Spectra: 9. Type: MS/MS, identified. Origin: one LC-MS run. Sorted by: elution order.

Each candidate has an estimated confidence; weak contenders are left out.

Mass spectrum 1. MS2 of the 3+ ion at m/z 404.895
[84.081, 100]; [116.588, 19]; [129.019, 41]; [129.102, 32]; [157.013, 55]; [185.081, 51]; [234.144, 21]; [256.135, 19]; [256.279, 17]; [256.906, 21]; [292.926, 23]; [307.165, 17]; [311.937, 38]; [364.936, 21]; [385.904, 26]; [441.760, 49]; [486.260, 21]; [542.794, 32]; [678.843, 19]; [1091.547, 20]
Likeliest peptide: KSDLREIHSK (prob. 90%)
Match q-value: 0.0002
Assigned peaks: immonium K-NH3 at 84.081; y1-H2O at 129.102; y2 at 234.144; y5++ at 307.165; y7++ at 441.760; y9++ at 542.794

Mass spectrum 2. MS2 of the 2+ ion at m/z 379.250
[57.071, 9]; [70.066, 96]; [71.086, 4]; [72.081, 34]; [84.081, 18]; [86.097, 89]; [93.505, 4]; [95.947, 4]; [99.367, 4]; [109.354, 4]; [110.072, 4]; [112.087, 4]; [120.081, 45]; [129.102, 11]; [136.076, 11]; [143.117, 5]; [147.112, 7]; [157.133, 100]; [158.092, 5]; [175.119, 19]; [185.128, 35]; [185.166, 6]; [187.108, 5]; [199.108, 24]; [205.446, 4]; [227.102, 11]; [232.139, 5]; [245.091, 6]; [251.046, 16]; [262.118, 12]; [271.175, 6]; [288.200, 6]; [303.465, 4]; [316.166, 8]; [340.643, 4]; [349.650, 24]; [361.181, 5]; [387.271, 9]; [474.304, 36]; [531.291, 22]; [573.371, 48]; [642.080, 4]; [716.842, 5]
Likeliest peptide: AIVSVIR (prob. 99%)
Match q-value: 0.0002
Assigned peaks: immonium V at 72.081; immonium L/I at 86.097; immonium R-NH3 at 112.087; a2 at 157.133; y1-NH3 at 158.092; y1 at 175.119; b2 at 185.128; internal VS at 187.108; y2-NH3 at 271.175; y2 at 288.200; y3 at 387.271; y4 at 474.304; y5 at 573.371

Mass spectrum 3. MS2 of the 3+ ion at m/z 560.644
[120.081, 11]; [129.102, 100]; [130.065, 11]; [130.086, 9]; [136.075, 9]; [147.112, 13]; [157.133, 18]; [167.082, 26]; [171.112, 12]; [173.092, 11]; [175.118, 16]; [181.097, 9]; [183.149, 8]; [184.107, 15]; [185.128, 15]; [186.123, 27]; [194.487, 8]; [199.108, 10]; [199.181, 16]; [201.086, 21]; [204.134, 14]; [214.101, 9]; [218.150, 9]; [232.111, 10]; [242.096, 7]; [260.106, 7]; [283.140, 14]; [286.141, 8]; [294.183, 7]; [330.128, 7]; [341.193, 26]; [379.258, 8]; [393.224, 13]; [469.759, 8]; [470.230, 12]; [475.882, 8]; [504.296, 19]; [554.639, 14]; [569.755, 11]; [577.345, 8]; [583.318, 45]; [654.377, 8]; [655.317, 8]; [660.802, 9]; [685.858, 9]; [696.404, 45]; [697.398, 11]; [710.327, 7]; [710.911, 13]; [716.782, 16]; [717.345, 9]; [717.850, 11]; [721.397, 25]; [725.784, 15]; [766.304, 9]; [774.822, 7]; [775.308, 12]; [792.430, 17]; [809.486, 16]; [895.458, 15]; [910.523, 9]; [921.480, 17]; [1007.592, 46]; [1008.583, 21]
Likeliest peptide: QMLDGKPTIIIEHGK (prob. 99%)
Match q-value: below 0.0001
Assigned peaks: y1-H2O at 129.102; y1-NH3 at 130.086; y1 at 147.112; y2-H2O at 186.123; y2 at 204.134; a2 at 232.111; b2-H2O at 242.096; b2 at 260.106; internal LDG at 286.141; y3 at 341.193; y4 at 470.230; y9++ at 504.296; p-H2O+++ at 554.639; y5 at 583.318; b6-H2O at 655.317; y6 at 696.404; y13++ at 710.911; y7 at 809.486; y9 at 1007.592
Probable second peptide in the scan: AEEAGSAIAFR/2 at m/z 561.28, with y1 at 175.118; b2 at 201.086; b3 at 330.128; y3 at 393.224; y5 at 577.345; y7 at 721.397; y8 at 792.430; y9 at 921.480

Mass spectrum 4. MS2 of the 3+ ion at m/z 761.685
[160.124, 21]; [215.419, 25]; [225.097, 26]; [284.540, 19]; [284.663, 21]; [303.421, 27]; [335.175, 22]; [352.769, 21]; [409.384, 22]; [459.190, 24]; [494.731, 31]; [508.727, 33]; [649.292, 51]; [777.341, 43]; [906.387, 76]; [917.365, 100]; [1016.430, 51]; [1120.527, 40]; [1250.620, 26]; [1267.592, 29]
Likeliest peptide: TYGHSDQQVFTIEQGQEMGK (prob. 90%)
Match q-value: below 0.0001
Assigned peaks: internal HS at 225.097; y3 at 335.175; b4 at 459.190; b9++ at 508.727; y6 at 649.292; y7 at 777.341; y8 at 906.387; b8 at 917.365; b9 at 1016.430; y10 at 1120.527; y11 at 1267.592

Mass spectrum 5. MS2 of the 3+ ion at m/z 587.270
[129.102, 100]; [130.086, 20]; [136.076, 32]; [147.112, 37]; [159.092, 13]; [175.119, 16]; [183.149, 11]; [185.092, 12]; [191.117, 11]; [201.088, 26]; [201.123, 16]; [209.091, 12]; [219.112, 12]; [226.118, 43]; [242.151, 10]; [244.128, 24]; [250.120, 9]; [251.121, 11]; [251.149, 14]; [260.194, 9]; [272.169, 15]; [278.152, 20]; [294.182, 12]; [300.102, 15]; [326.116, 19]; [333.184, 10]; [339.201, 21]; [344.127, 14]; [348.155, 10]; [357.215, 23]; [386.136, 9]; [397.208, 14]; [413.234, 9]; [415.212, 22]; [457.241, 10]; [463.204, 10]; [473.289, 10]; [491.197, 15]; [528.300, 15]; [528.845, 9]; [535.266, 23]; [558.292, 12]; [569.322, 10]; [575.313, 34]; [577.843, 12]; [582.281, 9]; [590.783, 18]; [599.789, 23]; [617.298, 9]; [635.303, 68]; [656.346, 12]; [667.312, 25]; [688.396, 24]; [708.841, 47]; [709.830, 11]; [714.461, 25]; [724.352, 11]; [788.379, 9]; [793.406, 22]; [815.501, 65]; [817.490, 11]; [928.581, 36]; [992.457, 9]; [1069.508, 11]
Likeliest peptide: [-17.0265]-QTMFAEFEHQIHMK (prob. 99%)
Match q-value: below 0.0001
Assigned peaks: y1-H2O at 129.102; y1-NH3 at 130.086; y1 at 147.112; a2 at 185.092; y2 at 278.152; b3-H2O at 326.116; b3 at 344.127; internal FAE at 348.155; y6++ at 397.208; y3 at 415.212; b4 at 491.197; y4 at 528.300; y8++ at 535.266; y9-H2O++ at 590.783; y9++ at 599.789; y10++ at 635.303; y5 at 656.346; y11++ at 708.841; y6 at 793.406; y8 at 1069.508

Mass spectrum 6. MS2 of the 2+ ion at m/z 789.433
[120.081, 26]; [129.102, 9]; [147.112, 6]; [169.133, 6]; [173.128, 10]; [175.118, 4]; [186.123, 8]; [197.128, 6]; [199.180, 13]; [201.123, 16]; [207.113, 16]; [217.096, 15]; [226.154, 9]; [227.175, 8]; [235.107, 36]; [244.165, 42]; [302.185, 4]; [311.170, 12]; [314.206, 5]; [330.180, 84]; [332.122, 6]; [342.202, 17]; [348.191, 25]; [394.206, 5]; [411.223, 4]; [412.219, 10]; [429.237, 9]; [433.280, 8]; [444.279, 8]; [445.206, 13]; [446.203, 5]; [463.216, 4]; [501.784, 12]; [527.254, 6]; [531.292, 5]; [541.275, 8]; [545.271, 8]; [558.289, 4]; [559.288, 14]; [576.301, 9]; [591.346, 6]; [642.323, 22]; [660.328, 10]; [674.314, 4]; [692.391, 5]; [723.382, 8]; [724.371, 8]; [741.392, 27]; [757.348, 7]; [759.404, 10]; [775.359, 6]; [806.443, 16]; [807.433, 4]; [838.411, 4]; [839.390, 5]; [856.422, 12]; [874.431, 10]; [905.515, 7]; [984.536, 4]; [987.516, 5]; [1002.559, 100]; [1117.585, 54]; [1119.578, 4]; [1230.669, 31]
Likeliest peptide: FSILDPVNTFTVPK (prob. 99%)
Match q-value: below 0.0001
Assigned peaks: immonium F at 120.081; y1-H2O at 129.102; y1 at 147.112; internal PV-CO at 169.133; internal SI-CO at 173.128; internal PV at 197.128; internal IL-CO at 199.180; internal SI at 201.123; a2 at 207.113; b2-H2O at 217.096; y2-H2O at 226.154; internal IL at 227.175; b2 at 235.107; y2 at 244.165; internal PVN at 311.170; internal SIL at 314.206; b3-H2O at 330.180; internal ILD at 342.202; b3 at 348.191; internal PVNT at 412.219; y4 at 444.279; y9++ at 501.784; b5-H2O at 558.289; y10++ at 559.288; b5 at 576.301; y5 at 591.346; y6 at 692.391; y7 at 806.443; y8 at 905.515; y9-H2O at 984.536; b9 at 987.516; y9 at 1002.559; y10 at 1117.585; y11 at 1230.669

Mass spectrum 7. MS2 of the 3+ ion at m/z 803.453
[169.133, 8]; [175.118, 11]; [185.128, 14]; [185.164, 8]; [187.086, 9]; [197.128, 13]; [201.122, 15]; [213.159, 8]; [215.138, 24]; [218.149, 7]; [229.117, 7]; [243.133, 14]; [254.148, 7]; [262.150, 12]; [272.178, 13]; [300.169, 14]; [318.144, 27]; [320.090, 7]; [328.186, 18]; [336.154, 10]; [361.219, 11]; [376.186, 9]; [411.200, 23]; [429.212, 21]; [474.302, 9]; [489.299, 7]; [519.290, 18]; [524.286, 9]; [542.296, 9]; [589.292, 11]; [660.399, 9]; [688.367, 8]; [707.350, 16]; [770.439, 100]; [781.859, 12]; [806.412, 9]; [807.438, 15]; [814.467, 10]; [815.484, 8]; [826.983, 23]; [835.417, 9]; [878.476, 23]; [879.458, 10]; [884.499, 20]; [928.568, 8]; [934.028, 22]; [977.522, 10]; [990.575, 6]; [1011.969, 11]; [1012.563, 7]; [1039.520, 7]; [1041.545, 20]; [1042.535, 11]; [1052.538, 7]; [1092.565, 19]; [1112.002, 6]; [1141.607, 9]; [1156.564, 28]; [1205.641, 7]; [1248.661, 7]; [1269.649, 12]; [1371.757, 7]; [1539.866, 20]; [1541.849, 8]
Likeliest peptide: ELWLVDIPAGEEKLNIVGTLAK (prob. 99%)
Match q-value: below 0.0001
Assigned peaks: y2-NH3 at 201.122; a2 at 215.138; y2 at 218.149; b2 at 243.133; internal LVD at 328.186; b3-H2O at 411.200; b3 at 429.212; y5 at 489.299; b4-H2O at 524.286; b4 at 542.296; y15++ at 770.439; y8 at 815.484; y16++ at 826.983; y17++ at 884.499; y9 at 928.568; y18++ at 934.028; y19++ at 990.575; y13 at 1371.757; y15 at 1539.866

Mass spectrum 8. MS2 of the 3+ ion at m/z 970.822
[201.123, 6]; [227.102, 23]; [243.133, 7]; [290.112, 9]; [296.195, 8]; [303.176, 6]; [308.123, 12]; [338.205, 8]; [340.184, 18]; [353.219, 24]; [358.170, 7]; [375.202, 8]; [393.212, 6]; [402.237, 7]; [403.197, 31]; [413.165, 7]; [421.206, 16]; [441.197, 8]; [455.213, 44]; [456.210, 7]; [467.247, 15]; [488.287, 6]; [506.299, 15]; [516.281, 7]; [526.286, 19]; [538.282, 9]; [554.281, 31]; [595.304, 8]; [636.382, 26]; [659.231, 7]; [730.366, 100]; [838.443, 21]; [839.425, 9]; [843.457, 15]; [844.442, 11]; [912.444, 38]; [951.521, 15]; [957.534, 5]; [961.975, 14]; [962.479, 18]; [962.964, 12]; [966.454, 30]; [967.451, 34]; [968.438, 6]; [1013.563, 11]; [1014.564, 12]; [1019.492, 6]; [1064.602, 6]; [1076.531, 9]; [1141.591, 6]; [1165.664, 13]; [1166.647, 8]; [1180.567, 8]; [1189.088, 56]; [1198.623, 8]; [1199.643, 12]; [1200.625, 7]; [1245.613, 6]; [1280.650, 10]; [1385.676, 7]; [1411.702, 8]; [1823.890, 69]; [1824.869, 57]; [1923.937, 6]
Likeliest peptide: IGYSLPELDVPEADMDTLLSDGYIRK (prob. 90%)
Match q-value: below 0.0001
Assigned peaks: internal GYS-H2O at 290.112; internal GYS at 308.123; internal LPE at 340.184; a4 at 393.212; b4-H2O at 403.197; internal PEAD at 413.165; b4 at 421.206; internal DVPE at 441.197; internal PELD at 455.213; b5-H2O at 516.281; internal PELDV at 554.281; y5 at 636.382; internal PEADMD at 659.231; y7 at 838.443; y16++ at 912.444; y8 at 951.521; y17++ at 961.975; y17++ iso1 at 962.479; y18++ at 1019.492; y9 at 1064.602; y10 at 1165.664; y21-NH3++ at 1180.567; y21++ at 1189.088; y22++ at 1245.613; y23-NH3++ at 1280.650; y12 at 1411.702; y16 at 1823.890

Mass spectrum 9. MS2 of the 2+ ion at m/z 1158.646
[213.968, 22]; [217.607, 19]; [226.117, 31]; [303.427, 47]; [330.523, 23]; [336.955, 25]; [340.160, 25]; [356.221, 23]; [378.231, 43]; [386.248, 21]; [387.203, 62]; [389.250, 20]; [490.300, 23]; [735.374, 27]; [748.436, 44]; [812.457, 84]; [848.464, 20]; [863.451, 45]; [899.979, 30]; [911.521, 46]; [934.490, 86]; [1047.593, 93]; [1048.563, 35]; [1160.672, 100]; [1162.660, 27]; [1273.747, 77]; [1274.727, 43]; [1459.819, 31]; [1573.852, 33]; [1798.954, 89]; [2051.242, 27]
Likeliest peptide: LGLSFPQNWLLIADQFNIVK (prob. 90%)
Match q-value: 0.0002
Assigned peaks: internal PQ at 226.117; internal PQN at 340.160; y6 at 748.436; y7 at 863.451; y15++ at 899.979; y8 at 934.490; y9 at 1047.593; y10 at 1160.672; y11 at 1273.747; y12 at 1459.819; y13 at 1573.852; y15 at 1798.954

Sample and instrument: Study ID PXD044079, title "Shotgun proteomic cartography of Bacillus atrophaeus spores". The sample was obtained from Bacillus atrophaeus ATCC 9372. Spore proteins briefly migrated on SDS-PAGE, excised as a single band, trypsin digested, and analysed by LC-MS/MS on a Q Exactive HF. Experimental condition: strain: ATCC 9372; material: spores; extract: SDS-PAGE single band, trypsin digest. Digestion enzyme: trypsin. These spectra were measured on Q Exactive HF.